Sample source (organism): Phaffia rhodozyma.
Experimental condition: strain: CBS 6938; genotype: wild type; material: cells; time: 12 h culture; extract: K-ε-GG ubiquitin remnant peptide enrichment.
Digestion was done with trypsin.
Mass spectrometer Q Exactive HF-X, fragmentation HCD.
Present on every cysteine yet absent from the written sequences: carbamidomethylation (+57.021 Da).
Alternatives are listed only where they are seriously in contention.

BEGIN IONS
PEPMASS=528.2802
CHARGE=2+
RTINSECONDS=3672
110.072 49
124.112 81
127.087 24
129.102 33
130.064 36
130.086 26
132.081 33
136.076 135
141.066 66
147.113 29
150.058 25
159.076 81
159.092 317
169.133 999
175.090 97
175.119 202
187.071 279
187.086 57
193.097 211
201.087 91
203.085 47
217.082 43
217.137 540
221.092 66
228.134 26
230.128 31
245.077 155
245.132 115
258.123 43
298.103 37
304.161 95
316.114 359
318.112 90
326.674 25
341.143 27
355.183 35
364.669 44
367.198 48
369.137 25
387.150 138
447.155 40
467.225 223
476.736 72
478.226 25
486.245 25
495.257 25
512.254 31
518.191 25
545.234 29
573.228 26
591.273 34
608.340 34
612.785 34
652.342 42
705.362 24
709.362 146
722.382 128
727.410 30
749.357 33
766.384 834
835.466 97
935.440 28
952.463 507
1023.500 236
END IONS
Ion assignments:
* 147.113 = y1
* 367.198 = y3
* 495.257 = y4
* 608.340 = y5
* 722.382 = y6
* 835.466 = y7
* 221.092 = b2
* 129.102 = y1-H2O
* 130.086 = y1-NH3
* 478.226 = y4-NH3
* 705.362 = y6-NH3
* 193.097 = a2
* 136.076 = Y immonium
Sequence: GYINLQGYK (0.90)
Mods: none
Calculated mass: 1054.5447 Da
Mass error: +1.0 ppm
Backbone bonds with an ion: 6 of 8
Protein match: Sterile alpha motif, type 2 (A0A0F7SWL7)
Position in protein: 992-1000
Neutral mass: 1054.546 Da
Stretches of unproven order: G1-Y2, G7-Y8